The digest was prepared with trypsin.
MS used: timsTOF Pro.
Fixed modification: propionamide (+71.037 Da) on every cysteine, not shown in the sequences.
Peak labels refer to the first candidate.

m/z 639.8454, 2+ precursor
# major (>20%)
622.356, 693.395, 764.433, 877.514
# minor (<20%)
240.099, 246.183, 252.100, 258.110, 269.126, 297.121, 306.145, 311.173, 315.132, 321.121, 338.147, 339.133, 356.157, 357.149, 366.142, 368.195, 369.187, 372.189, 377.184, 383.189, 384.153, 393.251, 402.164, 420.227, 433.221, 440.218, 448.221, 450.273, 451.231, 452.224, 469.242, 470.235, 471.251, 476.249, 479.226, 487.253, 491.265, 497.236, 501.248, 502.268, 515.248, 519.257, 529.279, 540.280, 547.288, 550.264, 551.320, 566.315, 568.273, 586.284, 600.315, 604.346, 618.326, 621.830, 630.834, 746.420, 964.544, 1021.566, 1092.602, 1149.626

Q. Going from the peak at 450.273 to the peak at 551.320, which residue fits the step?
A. Observed 101.047, residue mass 101.048, matched to threonine (T).

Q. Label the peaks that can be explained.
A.
* 246.183 = y2 +VK
* 393.251 = y3 +F
* 450.273 = y4 +G
* 551.320 = y5 +T
* 622.356 = y6 +A
* 693.395 = y7 +A
* 764.433 = y8 +A
* 877.514 = y9 +I
* 964.544 = y10 +S
* 1021.566 = y11 +G
* 1092.602 = y12 +A
* 1149.626 = y13 +G
* 258.110 = b3 +EGA
* 315.132 = b4 +G
* 402.164 = b5 +S
* 515.248 = b6 +I
* 586.284 = b7 +A
* 604.346 = y6-H2O
* 746.420 = y8-H2O
* 566.315 = y13-H2O²⁺
* 240.099 = b3-H2O
* 297.121 = b4-H2O
* 384.153 = b5-H2O
* 497.236 = b6-H2O
* 568.273 = b7-H2O
* 487.253 = a6
* 630.834 = precursor-H2O²⁺
* 306.145 = internal TGF
* 377.184 = internal ATGF

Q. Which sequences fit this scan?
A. EGAGSIAAATGFVK
Conf.: confident, 99%